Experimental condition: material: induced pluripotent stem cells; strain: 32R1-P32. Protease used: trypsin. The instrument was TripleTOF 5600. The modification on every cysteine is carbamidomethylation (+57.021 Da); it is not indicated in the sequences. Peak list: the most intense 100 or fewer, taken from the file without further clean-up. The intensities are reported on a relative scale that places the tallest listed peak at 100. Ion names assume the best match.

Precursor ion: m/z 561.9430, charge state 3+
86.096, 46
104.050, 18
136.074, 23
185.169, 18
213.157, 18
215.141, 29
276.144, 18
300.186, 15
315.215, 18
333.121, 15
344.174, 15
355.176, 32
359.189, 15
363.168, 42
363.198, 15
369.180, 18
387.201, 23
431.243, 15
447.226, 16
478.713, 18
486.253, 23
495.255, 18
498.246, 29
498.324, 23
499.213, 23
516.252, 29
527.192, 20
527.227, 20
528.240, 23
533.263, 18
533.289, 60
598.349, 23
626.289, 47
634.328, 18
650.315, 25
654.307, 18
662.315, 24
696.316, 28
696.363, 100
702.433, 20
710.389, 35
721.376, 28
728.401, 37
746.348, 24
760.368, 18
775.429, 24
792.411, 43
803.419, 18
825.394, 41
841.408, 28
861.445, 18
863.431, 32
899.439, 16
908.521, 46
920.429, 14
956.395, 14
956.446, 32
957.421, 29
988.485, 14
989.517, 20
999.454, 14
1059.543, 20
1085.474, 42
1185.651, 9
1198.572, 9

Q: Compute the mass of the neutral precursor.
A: Take the m/z, subtract 1.00728, multiply what remains by 3, and you get 1682.807 Da.

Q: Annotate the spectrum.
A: {"696.363": "y6", "533.289": "y5", "86.096": "immonium L/I", "1085.474": "y9", "825.394": "y7", "728.401": "b6", "710.389": "b6-H2O", "956.446": "y8", "136.074": "immonium Y", "387.201": "internal SWL", "213.157": "b2", "300.186": "b3", "988.485": "b8", "1198.572": "y10"}

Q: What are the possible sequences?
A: IVSWLEMEYGLSEK 0.99

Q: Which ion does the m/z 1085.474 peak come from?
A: The peak at m/z 1085.474 is the ion y9, which here means the last 9 residues (EMEYGLSEK), charge 1+.

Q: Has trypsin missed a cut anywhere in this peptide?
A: The peptide contains none.